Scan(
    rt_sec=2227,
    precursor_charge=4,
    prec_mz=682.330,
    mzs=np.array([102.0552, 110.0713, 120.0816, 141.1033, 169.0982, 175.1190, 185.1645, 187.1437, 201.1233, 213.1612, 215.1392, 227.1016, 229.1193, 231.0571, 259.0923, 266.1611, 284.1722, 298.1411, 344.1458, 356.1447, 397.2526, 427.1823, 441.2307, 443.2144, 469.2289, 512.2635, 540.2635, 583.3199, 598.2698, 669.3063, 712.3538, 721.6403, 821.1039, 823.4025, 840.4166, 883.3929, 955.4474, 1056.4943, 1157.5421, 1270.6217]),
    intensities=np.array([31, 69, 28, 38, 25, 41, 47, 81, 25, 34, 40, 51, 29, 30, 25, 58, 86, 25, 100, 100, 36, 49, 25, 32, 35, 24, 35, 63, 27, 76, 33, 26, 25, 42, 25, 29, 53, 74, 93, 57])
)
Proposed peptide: APEEIEMTLDDLVLTTDQEGEIHK (99%)
Mods: none | Explained intensity: 89% | Cleavages seen: 14 of 23 | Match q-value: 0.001
Annotated peaks: int(PEE) at 356.1447, int(LDD) at 344.1458, y10 at 1157.5421, y2 at 284.1722, int(TL-CO) at 187.1437, b6 at 669.3063, y9 at 1056.4943, imm(H) at 110.0713, y5 at 583.3199, y2-H2O at 266.1611, y11 at 1270.6217, y8 at 955.4474, int(PE) at 227.1016, b4 at 427.1823, int(LV-CO) at 185.1645, y7-NH3 at 823.4025, int(TL) at 215.1392, a2 at 141.1033, y3 at 397.2526, y8-H2O++ at 469.2289, b5 at 540.2635, int(LV) at 213.1612, y6 at 712.3538, int(DDLV) at 443.2144, imm(E) at 102.0552, int(LD) at 229.1193, b8-H2O at 883.3929, int(PEEIE) at 598.2698, b3 at 298.1411, b2 at 169.0982, y7 at 840.4166, int(EE) at 259.0923, int(LD-CO) at 201.1233

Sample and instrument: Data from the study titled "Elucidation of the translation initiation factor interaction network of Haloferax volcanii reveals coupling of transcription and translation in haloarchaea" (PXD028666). organism=Haloferax volcanii. Nickel-chelating Sepharose affinity eluates dialyzed, trypsin digested, C18 desalted; nanoLC on 50 cm C18 column, Orbitrap Velos Pro, data-dependent CID or HCD MS/MS; Proteome Discoverer SEQUEST search. Conditions of this sample: material: cytoplasmic extract, nickel affinity eluate; extract: His6-tag co-affinity isolation, tryptic digest. Digestion protease: trypsin. Peptides were fragmented with HCD and the spectra were recorded on LTQ Orbitrap Velos.